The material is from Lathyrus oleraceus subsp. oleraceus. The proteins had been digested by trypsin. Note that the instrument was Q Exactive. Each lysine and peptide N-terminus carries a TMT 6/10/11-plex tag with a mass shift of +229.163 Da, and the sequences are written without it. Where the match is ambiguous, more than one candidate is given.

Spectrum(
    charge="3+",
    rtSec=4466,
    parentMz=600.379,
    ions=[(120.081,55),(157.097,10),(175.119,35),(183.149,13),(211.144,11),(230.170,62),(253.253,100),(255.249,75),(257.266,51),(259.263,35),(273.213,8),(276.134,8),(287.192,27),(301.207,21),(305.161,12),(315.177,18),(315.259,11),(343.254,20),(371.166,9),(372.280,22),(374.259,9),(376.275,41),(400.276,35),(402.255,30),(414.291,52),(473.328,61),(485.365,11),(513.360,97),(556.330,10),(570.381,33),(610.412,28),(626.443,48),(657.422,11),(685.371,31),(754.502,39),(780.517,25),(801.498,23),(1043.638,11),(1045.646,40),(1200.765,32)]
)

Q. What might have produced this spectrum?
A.
1) IAVIQFQISPPK, 99%

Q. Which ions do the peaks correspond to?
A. immonium F (120.081) | intact tag (230.170) | a1 (315.259) | b1 (343.254) | y1 (376.275) | b2 (414.291) | y2 (473.328) | a3 (485.365) | b3 (513.360) | y3 (570.381) | b4 (626.443) | b5 (754.502)